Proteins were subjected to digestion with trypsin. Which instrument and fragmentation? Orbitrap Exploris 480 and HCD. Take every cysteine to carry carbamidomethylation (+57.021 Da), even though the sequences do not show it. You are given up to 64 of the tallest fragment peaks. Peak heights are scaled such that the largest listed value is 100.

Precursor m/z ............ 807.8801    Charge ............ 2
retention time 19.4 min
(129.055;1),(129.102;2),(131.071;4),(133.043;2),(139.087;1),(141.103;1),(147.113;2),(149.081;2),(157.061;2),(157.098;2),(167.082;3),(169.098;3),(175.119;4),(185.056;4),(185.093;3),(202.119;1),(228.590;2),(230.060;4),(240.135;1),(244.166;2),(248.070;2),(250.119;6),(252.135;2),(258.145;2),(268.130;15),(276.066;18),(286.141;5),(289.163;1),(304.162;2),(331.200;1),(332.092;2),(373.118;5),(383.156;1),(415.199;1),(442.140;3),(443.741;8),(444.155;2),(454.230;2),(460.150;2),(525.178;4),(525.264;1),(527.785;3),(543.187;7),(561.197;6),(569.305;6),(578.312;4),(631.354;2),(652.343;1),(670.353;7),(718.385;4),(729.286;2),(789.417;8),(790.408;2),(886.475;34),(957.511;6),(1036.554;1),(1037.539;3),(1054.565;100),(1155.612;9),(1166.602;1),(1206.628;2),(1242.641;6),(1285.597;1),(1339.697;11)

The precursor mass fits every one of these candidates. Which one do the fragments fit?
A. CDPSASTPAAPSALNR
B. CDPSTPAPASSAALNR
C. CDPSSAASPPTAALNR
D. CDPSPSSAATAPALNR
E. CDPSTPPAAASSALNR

B

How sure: 0.99
Matched peaks:
133.043 → a1
141.103 → internal PA-CO
157.098 → internal PS-CO
167.082 → internal PS-H2O
169.098 → internal PA
175.119 → y1
185.093 → internal PS
240.135 → internal APA
248.070 → a2
268.130 → internal PST-H2O
276.066 → b2
286.141 → internal PST
289.163 → y2
373.118 → b3
442.140 → b4-H2O
443.741 → y9(2+)
454.230 → internal PSTPA
460.150 → b4
527.785 → y11(2+)
543.187 → b5-H2O
561.197 → b5
569.305 → y12-H2O(2+)
578.312 → y12(2+)
631.354 → y6
670.353 → y14(2+)
718.385 → y7
729.286 → b7
789.417 → y8
886.475 → y9
957.511 → y10
1036.554 → y11-H2O
1037.539 → y11-NH3
1054.565 → y11
1155.612 → y12
1242.641 → y13
1339.697 → y14